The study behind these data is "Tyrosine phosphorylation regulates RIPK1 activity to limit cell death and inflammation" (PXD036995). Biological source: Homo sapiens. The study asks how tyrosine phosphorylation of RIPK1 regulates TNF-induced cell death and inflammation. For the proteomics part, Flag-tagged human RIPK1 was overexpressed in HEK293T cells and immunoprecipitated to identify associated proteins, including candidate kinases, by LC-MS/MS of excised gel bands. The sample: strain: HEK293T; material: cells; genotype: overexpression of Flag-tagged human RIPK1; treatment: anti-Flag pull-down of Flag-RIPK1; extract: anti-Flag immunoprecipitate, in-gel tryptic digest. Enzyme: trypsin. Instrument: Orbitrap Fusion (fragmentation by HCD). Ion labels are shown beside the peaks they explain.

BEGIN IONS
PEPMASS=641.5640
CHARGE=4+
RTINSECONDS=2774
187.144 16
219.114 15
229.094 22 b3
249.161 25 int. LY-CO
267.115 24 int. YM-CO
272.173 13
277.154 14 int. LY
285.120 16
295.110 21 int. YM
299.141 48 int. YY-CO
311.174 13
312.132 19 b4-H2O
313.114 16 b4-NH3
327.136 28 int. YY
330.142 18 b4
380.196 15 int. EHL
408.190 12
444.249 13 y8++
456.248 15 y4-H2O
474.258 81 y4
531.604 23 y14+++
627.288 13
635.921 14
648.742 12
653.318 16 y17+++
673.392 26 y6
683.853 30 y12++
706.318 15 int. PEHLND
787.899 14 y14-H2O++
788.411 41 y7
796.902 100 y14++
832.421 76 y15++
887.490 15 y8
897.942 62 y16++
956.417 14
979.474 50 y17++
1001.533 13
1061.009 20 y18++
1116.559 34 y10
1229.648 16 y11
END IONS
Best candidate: NGGTLYYMAPEHLNDVN[Deamidated]AKPTEK 0.98
Modifications: deamidation on N17
Chemical formula: C112H171N29O38S
Precursor error: +8.1 ppm
Explained intensity: 86%
Bond coverage: 14 of 22
Source protein: Receptor-interacting serine/threonine-protein kinase 1 (RIPK1, Q13546)
Residues the ladder does not order: N1-G3, P10-E11, N14-D15, A18-K19, P20-K23